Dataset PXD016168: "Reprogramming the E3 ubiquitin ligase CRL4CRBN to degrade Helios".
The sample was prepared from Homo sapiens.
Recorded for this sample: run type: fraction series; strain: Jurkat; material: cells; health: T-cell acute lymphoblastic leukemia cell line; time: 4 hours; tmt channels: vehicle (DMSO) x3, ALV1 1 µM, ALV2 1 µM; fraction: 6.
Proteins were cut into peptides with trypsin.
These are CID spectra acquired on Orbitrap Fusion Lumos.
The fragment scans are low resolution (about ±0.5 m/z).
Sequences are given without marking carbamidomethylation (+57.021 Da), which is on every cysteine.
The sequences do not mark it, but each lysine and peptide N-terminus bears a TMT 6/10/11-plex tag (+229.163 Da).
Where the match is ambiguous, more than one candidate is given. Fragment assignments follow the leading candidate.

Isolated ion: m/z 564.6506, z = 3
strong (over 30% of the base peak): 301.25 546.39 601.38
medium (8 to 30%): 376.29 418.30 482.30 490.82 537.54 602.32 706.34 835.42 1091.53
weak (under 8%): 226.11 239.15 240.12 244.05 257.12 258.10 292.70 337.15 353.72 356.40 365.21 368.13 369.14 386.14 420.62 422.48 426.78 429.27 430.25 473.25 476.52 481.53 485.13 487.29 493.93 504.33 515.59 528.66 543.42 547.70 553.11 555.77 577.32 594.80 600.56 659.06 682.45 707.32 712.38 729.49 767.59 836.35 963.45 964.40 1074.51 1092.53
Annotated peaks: 376.29 y1 | 504.33 y2 | 601.38 y3 | 301.25 y3++ | 729.49 y4 | 365.21 y4++ | 429.27 y5++ | 577.32 b3 | 706.34 b4 | 835.42 b5 | 418.30 b5++ | 963.45 b6 | 482.30 b6++ | 1091.53 b7 | 546.39 b7++ | 659.06 b9++ | 487.29 y2-NH3 | 473.25 b6-H2O++ | 537.54 b7-H2O++ | 602.32 y3 isotope | 707.32 b4 isotope | 836.35 b5 isotope | 964.40 b6 isotope | 1092.53 b7 isotope
Leading candidate: LSFEEQQPQK, confident
Mods: only the fixed ones | Chemical formula: C70[13C]8H124N16[15N]2O23 | Monoisotopic mass: 1690.9296 Da | Mass error: +0.2 ppm | Explained intensity: 82% | Backbone bonds with an ion: 7 of 9 | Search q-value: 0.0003 | Residues whose order the peaks leave open: L1-F3